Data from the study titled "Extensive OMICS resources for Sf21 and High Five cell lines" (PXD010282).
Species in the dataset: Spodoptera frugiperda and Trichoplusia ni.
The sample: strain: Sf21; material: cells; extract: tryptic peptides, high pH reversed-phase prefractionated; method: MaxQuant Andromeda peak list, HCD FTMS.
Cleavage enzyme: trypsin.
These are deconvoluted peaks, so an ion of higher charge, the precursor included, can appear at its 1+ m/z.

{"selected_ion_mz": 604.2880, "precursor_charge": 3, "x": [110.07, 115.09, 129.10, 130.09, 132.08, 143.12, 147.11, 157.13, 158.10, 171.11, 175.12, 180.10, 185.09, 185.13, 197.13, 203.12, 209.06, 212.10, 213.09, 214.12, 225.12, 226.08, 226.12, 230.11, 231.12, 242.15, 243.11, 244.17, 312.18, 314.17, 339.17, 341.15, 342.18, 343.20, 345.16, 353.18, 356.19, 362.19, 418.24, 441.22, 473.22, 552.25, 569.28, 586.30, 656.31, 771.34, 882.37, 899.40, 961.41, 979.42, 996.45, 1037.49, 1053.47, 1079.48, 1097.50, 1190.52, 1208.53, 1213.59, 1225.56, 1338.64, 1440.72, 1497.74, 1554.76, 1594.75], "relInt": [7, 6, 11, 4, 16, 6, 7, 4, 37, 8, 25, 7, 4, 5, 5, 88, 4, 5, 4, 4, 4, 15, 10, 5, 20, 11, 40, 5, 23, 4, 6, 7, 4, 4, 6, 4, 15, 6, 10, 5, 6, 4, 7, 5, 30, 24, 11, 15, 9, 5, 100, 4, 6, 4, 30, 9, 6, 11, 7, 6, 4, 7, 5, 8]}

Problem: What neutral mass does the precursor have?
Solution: Using (m/z − 1.00728) × 3, the mass is 1809.842 Da.

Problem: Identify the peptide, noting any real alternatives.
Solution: MVNQLQTPQDSQEHR
Conf.: 99%

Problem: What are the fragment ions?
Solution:
mz,ion
110.07,imm H
175.12,y1
203.12,a2
212.10,internal QT-H2O
214.12,internal VN
226.12,internal PQ
230.11,internal QT
231.12,b2
242.15,internal QL
243.11,internal NQ
312.18,y2
341.15,internal PQD
342.18,internal VNQ
343.20,internal LQT
345.16,b3
356.19,internal NQL
441.22,y3
473.22,b4
552.25,y4-NH3
569.28,y4
586.30,b5
656.31,y5
771.34,y6
882.37,y7-NH3
899.40,y7
979.42,y8-NH3
996.45,y8
1079.48,y9-H2O
1097.50,y9
1208.53,y10-NH3
1225.56,y10
1338.64,y11

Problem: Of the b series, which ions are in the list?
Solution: b2, b3, b4 and b5.

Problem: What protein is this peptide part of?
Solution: Syntaxin-7 (LOC118277871, A0A9R0DGV4, Spodoptera frugiperda), residues 42 to 56.